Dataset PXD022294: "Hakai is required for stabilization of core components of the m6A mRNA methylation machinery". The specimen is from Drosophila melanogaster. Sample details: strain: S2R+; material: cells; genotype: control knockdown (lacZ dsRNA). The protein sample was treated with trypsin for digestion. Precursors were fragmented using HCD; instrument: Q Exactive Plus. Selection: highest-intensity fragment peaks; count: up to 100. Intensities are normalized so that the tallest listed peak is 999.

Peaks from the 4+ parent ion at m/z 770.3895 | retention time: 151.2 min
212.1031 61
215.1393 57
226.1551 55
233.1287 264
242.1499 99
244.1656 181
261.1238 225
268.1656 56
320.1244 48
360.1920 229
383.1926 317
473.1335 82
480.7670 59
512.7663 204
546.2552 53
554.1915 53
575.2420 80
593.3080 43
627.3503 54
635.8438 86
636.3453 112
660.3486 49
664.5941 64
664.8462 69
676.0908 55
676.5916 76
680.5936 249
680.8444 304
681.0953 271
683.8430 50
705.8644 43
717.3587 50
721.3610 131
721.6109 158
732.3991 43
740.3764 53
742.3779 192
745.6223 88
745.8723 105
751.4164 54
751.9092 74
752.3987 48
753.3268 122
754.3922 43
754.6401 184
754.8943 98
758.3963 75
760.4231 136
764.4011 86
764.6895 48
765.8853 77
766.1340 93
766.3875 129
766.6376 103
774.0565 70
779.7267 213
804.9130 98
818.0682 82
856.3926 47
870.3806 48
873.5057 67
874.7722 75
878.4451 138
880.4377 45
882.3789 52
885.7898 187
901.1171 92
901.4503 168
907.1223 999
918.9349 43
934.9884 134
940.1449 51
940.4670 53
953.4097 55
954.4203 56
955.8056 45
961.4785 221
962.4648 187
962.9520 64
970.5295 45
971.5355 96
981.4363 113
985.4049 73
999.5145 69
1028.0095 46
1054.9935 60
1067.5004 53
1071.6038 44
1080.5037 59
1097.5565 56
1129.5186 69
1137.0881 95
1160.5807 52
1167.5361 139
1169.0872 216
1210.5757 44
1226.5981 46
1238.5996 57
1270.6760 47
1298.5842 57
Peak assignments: y2-H2O = 226.1551, y4-H2O^2 = 242.1499, y2 = 244.1656, internal-PGI = 268.1656, b3 = 360.1920, internal-PGID = 383.1926, y8-CH4SO^2 = 480.7670, y8^2 = 512.7663, b6 = 627.3503, y23^4 = 680.5936, y23^4 13C = 680.8444, y23^4 13C2 = 681.0953, y11^2 = 683.8430, y24^4 = 721.3610, y24^4 13C = 721.6109, b7 = 742.3779, y25^4 = 745.6223, y25^4 13C = 745.8723, precursor-CH4SO^4 = 754.3922, precursor-H2O^4 = 765.8853, precursor-NH3^4 = 766.1340, precursor-NH3^4 13C = 766.3875, precursor-NH3^4 13C2 = 766.6376, y19^3 = 779.7267, y13^2 = 804.9130, y20^3 = 818.0682, y22^3 = 874.7722, y14^2 = 878.4451, y23^3 = 907.1223, y15^2 = 934.9884, y24^3 = 961.4785, y16^2 = 999.5145, b18^2 = 1028.0095, y19-CH4SO^2 = 1137.0881, y19-NH3^2 = 1160.5807, y19^2 = 1169.0872, b11 = 1210.5757, y20^2 = 1226.5981
Proposed peptide: VPYPGIDPNQELFNKLNDGYRM[+15.9949]EKPK (fairly confident)
Elemental formula: C138H212N36O42S
Theoretical neutral mass: 3077.5281 Da
Matched intensity: 54%
Bond coverage: 13 of 25
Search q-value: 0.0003
Neutral mass: 3077.529 Da
Residues whose order the peaks leave open: G5-I6, P8-Q10, N14-K15, L16-D18, G19-K24, P25-K26